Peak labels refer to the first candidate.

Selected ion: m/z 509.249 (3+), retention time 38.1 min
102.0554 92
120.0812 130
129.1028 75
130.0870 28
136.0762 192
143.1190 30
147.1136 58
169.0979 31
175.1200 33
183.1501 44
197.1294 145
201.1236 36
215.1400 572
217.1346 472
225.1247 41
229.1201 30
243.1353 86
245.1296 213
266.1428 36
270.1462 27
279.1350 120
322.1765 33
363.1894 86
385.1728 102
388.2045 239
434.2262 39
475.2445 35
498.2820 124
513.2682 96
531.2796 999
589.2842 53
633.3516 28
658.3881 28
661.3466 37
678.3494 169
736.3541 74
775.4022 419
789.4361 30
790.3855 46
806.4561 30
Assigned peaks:
175.12,y1 +R
475.24,y3 +WN
589.28,y4 +N
736.35,y5 +F
498.28,b4
661.35,b5 +Y
790.39,b6 +E
633.35,a5
102.06,Imm-E
120.08,Imm-F
136.08,Imm-Y
Matches:
1) RINNYEFNWNR, very likely
Modified residues: none
Theoretical neutral mass: 1524.7222 Da
Share of listed intensity explained: 16%
Cleavages seen: 6 of 10
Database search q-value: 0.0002
Source protein: Arginine--tRNA ligase, mitochondrial (MSR1, P38714)
Residues: 503-513
Neutral mass: 1524.725 Da
Likely co-fragmented peptide: ELPFPATDK, 2+, precursor 509.27. Ions: y1 147.11, b2 243.14, y3 363.19, y4 434.23, y5 531.28, y6 678.35, y7 775.40

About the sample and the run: Taxonomy: Saccharomyces cerevisiae. Recorded for this sample: material: mitochondria; genotype: fmp40 deletion; method: Orbitrap Exploris 480, DDA positive mode. The protease here was trypsin. Frag. method: HCD.